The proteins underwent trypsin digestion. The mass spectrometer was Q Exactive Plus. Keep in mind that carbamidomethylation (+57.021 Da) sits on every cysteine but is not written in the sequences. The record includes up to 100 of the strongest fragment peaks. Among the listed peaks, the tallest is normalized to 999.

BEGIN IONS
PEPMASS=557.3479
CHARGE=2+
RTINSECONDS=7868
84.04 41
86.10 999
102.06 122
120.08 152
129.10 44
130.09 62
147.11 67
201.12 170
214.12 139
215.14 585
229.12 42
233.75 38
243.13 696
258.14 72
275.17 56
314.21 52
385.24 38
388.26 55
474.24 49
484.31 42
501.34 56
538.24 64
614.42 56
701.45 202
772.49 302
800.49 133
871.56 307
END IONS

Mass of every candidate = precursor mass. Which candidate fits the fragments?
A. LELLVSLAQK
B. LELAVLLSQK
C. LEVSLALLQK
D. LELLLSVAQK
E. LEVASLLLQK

E

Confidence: confident, 99%
Peak labels:
m/z 84.04: E-18 immonium
m/z 86.10: L/I immonium
m/z 102.06: E immonium
m/z 129.10: y1-18
m/z 130.09: y1-17
m/z 147.11: y1
m/z 201.12: internal SL
m/z 215.14: a2
m/z 229.12: internal EV
m/z 243.13: b2
m/z 258.14: y2-17
m/z 275.17: y2
m/z 314.21: a3
m/z 385.24: internal ASLL
m/z 388.26: y3
m/z 484.31: y4-17
m/z 501.34: y4
m/z 614.42: y5
m/z 701.45: y6
m/z 772.49: y7
m/z 871.56: y8